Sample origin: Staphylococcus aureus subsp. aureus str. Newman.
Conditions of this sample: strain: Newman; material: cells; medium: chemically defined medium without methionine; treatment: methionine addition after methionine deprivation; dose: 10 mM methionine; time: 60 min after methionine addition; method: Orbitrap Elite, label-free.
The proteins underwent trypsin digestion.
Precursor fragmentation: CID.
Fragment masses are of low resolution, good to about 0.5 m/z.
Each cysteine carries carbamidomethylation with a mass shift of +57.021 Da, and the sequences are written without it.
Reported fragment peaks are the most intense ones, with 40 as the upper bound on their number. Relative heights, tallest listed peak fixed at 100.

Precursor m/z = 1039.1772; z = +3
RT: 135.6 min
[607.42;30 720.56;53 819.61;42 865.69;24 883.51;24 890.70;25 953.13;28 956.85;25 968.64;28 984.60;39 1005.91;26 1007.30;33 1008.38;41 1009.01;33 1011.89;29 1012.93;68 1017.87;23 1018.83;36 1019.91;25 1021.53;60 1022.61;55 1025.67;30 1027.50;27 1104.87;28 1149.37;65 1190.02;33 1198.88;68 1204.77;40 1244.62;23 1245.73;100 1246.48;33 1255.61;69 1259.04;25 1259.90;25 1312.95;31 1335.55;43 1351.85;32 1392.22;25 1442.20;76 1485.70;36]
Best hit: AGVIETTFKEETETDLFGEQAVLCGGVSK
Reliability: 90%
Modified residues: only the fixed ones; Formula: C135H215N33O49S; Intensity explained: 43%; Backbone bonds with an ion: 9 of 28; Protein's organism: Staphylococcus aureus
Fragment matches:
607.42  y6
720.56  y7
890.70  y9
1018.83  y10
1204.77  y12
1351.85  y13
956.85  b17^2
1198.88  b22^2
1255.61  b23^2
1335.55  b24^2
1392.22  b26^2
1485.70  b28^2
1011.89  y19-H2O^2
1104.87  b20-H2O^2
819.61  y8 or b8
1149.37  y21^2 or b21^2
1019.91  y10 M+1